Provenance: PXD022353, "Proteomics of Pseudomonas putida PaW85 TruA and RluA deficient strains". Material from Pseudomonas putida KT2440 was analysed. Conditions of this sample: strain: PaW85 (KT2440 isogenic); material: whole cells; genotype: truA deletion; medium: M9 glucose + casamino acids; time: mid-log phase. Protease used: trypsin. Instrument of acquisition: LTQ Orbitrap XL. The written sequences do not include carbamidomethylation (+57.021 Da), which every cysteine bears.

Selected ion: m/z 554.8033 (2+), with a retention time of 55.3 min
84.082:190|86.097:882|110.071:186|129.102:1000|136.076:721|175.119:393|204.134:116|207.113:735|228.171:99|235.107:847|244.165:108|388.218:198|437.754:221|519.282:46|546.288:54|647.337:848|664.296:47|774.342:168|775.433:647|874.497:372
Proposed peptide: AYVKTELER, high
PTMs: none | Chemical formula: C49H81N13O16 | Backbone bonds with an ion: 6 of 8 | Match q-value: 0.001 | Taxon: Pseudomonas putida | Residues the ladder does not order: E6-E8
Peaks accounted for: [(175.119, "y(1)"), (546.288, "y(4)"), (647.337, "y(5)"), (775.433, "y(6)"), (388.218, "y(6)^2"), (874.497, "y(7)"), (437.754, "y(7)^2"), (519.282, "y(8)^2"), (235.107, "b(2)"), (207.113, "a(2)"), (228.171, "internal-VK"), (84.082, "K-NH3 immonium"), (86.097, "L/I immonium"), (136.076, "Y immonium")]